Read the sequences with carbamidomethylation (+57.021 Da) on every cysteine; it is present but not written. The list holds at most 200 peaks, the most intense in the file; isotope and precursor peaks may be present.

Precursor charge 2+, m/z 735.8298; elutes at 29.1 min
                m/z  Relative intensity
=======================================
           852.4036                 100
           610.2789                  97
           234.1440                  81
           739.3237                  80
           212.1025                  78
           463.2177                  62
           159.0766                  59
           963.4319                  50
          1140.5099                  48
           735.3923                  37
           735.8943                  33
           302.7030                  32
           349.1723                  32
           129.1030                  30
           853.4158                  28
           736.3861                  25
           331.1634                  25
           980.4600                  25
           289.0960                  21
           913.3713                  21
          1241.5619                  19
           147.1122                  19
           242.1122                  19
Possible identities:
#1 ASATCQLEFNDSK (99%)
Mods: only the fixed ones; Theoretical neutral mass: 1469.6457 Da; Mass error: -0.4 ppm; Bond coverage: 11 of 12; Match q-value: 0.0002; Observed mass: 1469.645 Da; Order not fixed by the main ion series: A1-S2
Peak labels: 852.4036 = y(7); 610.2789 = y(5); 234.1440 = y(2); 739.3237 = y(6); 212.1025 = b(3)-H2O; 463.2177 = y(4); 159.0766 = b(2); 963.4319 = y(8)-NH3; 1140.5099 = y(9); 349.1723 = y(3); 129.1030 = y(1)-H2O; 331.1634 = b(4); 980.4600 = y(8); 289.0960 = CQ internal; 1241.5619 = y(10); 147.1122 = y(1)

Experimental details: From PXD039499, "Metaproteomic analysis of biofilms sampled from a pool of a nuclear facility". Sample conditions: organism: biofilm bacterial community (Sphingomonas, Caulobacter, Acidovorax); material: biofilm scraped from pool wall; setting: storage pool for radioactive materials in a nuclear facility. Cleaved with trypsin. Measured on Q Exactive HF.